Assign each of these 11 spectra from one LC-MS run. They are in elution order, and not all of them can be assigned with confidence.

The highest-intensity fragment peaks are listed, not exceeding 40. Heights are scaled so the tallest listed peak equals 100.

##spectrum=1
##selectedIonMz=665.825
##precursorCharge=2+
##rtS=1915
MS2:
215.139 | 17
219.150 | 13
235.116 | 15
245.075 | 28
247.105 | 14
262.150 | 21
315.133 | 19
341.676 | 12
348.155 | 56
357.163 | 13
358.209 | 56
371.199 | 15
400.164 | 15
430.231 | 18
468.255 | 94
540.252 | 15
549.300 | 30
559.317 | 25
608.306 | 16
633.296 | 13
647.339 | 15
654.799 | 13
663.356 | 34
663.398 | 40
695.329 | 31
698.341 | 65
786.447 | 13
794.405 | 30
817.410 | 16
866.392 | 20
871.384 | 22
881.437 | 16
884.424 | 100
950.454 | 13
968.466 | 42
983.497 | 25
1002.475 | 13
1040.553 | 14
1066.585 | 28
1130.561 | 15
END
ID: AEFVWTEPHSK
Match confidence: 99%
PTMs: none; Intensity explained: 37%; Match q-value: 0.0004
Labelled peaks: y7 at 884.424 | y4 at 468.255 | y6 at 698.341 | b3 at 348.155 | y8 at 983.497 | b9-H2O 2+ at 540.252 | y9 at 1130.561 | y3 at 371.199 | b5 at 633.296

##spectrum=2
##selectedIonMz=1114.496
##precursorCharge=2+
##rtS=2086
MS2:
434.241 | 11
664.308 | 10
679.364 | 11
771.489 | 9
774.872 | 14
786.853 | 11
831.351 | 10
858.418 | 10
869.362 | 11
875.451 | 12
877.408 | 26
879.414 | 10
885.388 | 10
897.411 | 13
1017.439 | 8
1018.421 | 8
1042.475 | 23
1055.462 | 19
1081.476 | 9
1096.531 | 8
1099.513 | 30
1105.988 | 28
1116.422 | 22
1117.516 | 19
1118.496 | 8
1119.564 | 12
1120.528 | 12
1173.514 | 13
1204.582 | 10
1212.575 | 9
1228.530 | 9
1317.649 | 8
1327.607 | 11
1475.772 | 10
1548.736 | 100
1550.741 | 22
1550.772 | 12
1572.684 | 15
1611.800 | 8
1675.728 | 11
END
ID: SGPPYSNGAAN[+0.9840]GVGDSAYGAASTR
Match confidence: 35%
Alternative assignments: SGPPYSN[+0.9840]GAANGVGDSAYGAASTR [20%]; something unlisted [45%]
Labelled peaks for the first candidate: precursor-NH3 2+ at 1105.988 | y22 2+ at 1042.475 | y11 at 1055.462 | b13 at 1173.514 | y4 at 434.241 | b9 at 831.351 | b10-NH3 at 885.388 | b11 at 1017.439

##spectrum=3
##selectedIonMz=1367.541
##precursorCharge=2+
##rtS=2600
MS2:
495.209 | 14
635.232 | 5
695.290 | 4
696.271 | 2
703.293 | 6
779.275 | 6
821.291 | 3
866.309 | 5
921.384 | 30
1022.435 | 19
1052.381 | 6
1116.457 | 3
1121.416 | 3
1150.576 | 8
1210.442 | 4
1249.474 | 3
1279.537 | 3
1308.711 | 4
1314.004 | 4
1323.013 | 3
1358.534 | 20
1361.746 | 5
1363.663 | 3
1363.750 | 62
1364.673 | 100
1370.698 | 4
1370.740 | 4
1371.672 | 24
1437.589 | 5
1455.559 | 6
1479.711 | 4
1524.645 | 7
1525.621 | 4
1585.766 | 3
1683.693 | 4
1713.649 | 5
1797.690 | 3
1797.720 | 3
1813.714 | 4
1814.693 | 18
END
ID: GSGSSGSDGSSGEGTSGTEQTPEAEFEEA
Match confidence: 90%
PTMs: none; Intensity explained: 34%; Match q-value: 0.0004
Labelled peaks: y8 at 921.384 | precursor-H2O 2+ at 1358.534 | y9 at 1022.435 | y4 at 495.209 | y14 at 1524.645 | b18 at 1455.559 | b13 at 1052.381 | b10 at 779.275 | internal PEAEFE at 703.293 | y13 at 1437.589 | b11 at 866.309 | b8 at 635.232 | b21 at 1813.714 | b15 at 1210.442 | y6 at 695.290 | y11 at 1279.537

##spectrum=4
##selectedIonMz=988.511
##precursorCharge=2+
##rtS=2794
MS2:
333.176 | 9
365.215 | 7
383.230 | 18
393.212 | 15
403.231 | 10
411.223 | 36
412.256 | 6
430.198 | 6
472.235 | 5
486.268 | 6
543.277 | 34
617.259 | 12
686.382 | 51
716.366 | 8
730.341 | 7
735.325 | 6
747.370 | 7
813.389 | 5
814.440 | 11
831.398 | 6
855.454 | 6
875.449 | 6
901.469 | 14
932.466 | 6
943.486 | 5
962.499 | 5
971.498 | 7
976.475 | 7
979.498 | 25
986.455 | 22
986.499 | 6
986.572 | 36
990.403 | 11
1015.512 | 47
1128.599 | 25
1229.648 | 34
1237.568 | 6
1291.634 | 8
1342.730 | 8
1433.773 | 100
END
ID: INSN[+0.9840]GFLTINSQPSVNAAK
Match confidence: 80%
Alternative assignments: IN[+0.9840]SNGFLTINSQPSVNAAK [20%]
Labelled peaks for the first candidate: y7 at 686.382 | y10 at 1015.512 | y12 at 1229.648 | precursor-H2O 2+ at 979.498 | y11 at 1128.599 | y9 at 901.469 | b6-NH3 at 617.259 | y8 at 814.440 | y4 at 403.231 | y13 at 1342.730 | b7-NH3 at 730.341 | b7 at 747.370 | b8-NH3 at 831.398 | b4 at 430.198 | b9-H2O at 943.486

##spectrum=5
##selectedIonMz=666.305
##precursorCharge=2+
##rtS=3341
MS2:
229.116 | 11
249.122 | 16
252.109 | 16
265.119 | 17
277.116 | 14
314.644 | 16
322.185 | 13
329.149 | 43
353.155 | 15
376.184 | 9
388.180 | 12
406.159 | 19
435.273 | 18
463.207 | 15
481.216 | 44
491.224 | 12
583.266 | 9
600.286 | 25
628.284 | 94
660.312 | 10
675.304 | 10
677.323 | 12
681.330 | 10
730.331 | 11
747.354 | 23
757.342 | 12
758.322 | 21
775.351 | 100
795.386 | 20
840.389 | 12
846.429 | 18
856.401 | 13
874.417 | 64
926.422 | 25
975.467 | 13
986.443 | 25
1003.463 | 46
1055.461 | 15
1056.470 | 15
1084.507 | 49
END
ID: HNTQFFVEYF
Match confidence: 99%
PTMs: none; Intensity explained: 69%; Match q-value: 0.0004
Labelled peaks: b6 at 775.351 | b5 at 628.284 | b7 at 874.417 | b8 at 1003.463 | b4 at 481.216 | y2 at 329.149 | b8-NH3 at 986.443 | a5 at 600.286 | a6 at 747.354 | b6-NH3 at 758.322 | a7 at 846.429 | b5 2+ at 314.644 | b2 at 252.109 | b3 at 353.155 | b4-H2O at 463.207 | b7-H2O at 856.401 | a8 at 975.467 | internal NTQF at 491.224 | b6 2+ at 388.180 | b6-H2O at 757.342 | internal VE at 229.116 | internal FVE at 376.184

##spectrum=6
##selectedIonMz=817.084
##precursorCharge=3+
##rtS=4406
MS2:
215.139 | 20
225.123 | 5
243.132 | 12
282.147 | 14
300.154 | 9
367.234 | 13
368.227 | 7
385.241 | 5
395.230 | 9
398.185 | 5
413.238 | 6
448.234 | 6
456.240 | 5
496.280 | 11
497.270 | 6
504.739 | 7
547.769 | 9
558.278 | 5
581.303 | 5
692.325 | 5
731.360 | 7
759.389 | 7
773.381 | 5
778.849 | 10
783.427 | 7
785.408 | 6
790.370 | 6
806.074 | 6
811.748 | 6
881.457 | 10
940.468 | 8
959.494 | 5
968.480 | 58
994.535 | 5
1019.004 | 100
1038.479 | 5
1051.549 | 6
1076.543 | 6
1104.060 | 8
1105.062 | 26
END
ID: EIGLTGGNIFHGAMGLDSLFLMR
Match confidence: 90%
PTMs: none; Intensity explained: 60%; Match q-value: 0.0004
Labelled peaks: y19 2+ at 1019.004 | y18 2+ at 968.480 | a2 at 215.139 | b3-H2O at 282.147 | b2 at 243.132 | b5-H2O at 496.280 | y7 at 881.457 | b3 at 300.154 | b4-H2O at 395.230 | y21 2+ at 1104.060 | y9 at 1051.549 | b4 at 413.238 | y8 at 994.535 | b2-H2O at 225.123 | a4 at 385.241

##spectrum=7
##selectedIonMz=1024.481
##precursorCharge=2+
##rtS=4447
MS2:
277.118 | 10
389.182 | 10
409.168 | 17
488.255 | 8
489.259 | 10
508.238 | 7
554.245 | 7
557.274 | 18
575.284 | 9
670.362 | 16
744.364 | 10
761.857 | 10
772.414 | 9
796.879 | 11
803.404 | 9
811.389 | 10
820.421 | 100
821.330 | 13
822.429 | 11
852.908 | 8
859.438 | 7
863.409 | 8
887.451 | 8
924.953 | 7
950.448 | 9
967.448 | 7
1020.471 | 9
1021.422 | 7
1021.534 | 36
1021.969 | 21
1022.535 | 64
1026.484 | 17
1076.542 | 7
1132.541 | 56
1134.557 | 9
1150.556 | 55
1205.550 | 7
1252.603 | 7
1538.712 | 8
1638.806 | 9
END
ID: FVEGDTITGGDLYATVFEN
Match confidence: 60%
Alternative assignments: something unlisted [40%]
Labelled peaks: y3 at 409.168 | b7-H2O at 744.364 | b8 at 863.409 | y4 at 508.238 | b12 at 1205.550

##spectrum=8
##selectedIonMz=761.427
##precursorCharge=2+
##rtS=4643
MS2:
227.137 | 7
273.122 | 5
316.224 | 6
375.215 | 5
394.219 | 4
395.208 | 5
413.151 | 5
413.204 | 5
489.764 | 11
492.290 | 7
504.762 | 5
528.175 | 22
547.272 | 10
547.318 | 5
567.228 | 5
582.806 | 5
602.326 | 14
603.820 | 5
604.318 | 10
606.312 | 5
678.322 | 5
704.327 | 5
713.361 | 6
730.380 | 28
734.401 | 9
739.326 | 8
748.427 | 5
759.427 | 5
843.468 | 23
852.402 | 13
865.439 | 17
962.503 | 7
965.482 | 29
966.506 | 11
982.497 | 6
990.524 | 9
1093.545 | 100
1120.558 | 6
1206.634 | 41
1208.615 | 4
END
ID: DIMQNHLLQILAL
Match confidence: 75%
Alternative assignments: something unlisted [25%]
Labelled peaks: b9 at 1093.545 | b10 at 1206.634 | b8 at 965.482 | b7 at 852.402 | b9 2+ at 547.272 | b6 at 739.326 | internal HLLQ at 492.290 | y3 at 316.224 | b10 2+ at 603.820

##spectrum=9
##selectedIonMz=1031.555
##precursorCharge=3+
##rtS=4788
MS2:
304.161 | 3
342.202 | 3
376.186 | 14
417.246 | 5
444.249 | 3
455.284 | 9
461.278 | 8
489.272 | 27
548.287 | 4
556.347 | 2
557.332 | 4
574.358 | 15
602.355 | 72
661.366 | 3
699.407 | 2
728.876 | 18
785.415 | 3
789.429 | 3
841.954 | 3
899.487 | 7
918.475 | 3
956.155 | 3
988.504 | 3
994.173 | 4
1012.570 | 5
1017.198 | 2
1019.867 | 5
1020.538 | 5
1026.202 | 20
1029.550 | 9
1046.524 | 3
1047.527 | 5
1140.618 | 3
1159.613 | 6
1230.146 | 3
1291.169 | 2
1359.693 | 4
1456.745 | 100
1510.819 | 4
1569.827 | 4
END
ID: N[+0.9840]LKKETLEIFEFLPQTIQEQLMLER with an M+1 precursor
Match confidence: 45%
Alternative assignments: NLKKETLEIFEFLPQTIQEQLMLER with an M+2 precursor [35%]; NLKKETLEIFEFLPQ[+0.9840]TIQEQLMLER with an M+1 precursor [5%]
Labelled peaks for the first candidate: y9 at 1159.613 | y8 iso1 at 1047.527 | y3 at 417.246 | y22-NH3 2+ at 1359.693 | y4 at 548.287 | y7 at 918.475 | y8 at 1046.524 | y2 at 304.161 | y6 at 789.429 | y5 at 661.366

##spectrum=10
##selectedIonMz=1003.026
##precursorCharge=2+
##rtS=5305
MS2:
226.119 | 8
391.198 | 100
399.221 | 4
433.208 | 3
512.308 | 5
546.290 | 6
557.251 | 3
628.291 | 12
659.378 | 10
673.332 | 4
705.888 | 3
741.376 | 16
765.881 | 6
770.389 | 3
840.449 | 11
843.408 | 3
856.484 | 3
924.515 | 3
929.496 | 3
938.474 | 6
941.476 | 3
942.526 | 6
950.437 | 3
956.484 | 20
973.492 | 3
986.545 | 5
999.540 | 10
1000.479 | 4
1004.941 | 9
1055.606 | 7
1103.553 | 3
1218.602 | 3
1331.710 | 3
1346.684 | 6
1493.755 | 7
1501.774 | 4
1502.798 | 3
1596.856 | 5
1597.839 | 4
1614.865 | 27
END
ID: VLDALFPSVLGGTC[+57.0215]AIPGAF
Match confidence: 90%
PTMs: carbamidomethylation on C14; Intensity explained: 56%; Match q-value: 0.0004
Labelled peaks: y4 at 391.198 | b16 at 1614.865 | b6 at 659.378 | internal PGA at 226.119 | b10 at 1055.606 | y15 at 1493.755 | b9 at 942.526 | y14 at 1346.684 | b5 at 512.308 | b16-H2O at 1596.856 | b15 at 1501.774 | b4 at 399.221 | b9-H2O at 924.515 | y10 at 950.437

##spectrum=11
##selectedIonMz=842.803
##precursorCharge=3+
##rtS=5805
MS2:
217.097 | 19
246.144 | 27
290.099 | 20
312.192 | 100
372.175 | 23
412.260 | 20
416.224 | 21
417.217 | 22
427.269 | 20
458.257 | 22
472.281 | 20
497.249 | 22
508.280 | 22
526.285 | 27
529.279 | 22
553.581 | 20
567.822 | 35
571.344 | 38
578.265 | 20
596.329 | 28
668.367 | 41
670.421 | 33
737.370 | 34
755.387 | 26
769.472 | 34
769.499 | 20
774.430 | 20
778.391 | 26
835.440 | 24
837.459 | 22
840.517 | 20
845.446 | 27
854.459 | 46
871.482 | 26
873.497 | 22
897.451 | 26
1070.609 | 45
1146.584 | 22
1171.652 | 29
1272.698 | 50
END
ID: [+26.0157]-TALVDAASVSSLLTTTEAVVVDLPK
Match confidence: 85%
Alternative assignments: something unlisted [15%]
PTMs: an acetaldehyde adduct on the N-terminus; Intensity explained: 47%; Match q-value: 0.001
Labelled peaks: b3 at 312.192 | y12 at 1272.698 | b9 at 854.459 | y10 at 1070.609 | b7 at 668.367 | y5 at 571.344 | y7 at 769.472 | y6 at 670.421 | y11 at 1171.652 | b5 at 526.285 | b8 at 755.387 | b5-H2O at 508.280 | y4 at 472.281 | y8 at 840.517

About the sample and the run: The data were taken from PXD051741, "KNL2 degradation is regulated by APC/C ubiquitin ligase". The sample was taken from Arabidopsis thaliana. GS-tagged KNL2 was affinity-purified on IgG magnetic beads from PSB-D cell extracts, separated by SDS-PAGE, and the gel lanes were sliced and digested in-gel with trypsin. Peptides were run on a C18 nanoLC coupled to a maXis plus UHR-QTOF with DDA and CID. Peptides were produced with trypsin as the protease. Note that the instrument was maXis.